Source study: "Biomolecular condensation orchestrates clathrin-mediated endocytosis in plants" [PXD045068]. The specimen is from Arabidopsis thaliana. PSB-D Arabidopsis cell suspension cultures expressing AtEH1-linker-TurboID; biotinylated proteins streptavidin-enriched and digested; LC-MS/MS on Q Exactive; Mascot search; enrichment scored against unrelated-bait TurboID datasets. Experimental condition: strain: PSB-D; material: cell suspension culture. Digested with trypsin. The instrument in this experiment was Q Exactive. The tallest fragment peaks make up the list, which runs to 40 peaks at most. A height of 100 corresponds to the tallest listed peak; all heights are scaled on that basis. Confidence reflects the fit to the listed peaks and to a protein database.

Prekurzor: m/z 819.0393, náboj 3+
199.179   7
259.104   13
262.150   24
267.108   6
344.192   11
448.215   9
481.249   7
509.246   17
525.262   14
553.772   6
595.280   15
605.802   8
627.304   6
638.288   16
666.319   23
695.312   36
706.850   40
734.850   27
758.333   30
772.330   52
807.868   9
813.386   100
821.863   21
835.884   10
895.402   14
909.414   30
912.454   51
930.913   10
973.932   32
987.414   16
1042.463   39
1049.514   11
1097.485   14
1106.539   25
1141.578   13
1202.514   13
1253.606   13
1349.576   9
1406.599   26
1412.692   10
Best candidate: SGGGIHEFSDSQFGHVFAFGESR
Assignment confidence: 99%
Monoisotopic mass: 2454.0989 Da | Mass error: -1.1 ppm | Share of listed intensity explained: 80% | Bonds covered: 15 of 22 | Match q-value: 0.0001 | Neutral mass: 2454.096 Da | Order taken from the database: S1-G4, S9-D10, S11-Q12, G20-E21, S22-R23
Ion assignments: b4 at 259.104, y2 at 262.150, int. HE at 267.108, y4 at 448.215, a6 at 481.249, b6 at 509.246, y9 2+ at 525.262, y10 2+ at 553.772, y5 at 595.280, y11 2+ at 627.304, b7 at 638.288, y6 at 666.319, y13 2+ at 734.850, b15 2+ at 772.330, y7 at 813.386, b16 2+ at 821.863, y15 2+ at 835.884, b17 2+ at 895.402, y16 2+ at 909.414, y8 at 912.454, b18 2+ at 930.913, y17 2+ at 973.932, b10 at 987.414, y18 2+ at 1042.463, y9 at 1049.514, b21 2+ at 1097.485, y10 at 1106.539, b12 at 1202.514, y11 at 1253.606, b13 at 1349.576, b14 at 1406.599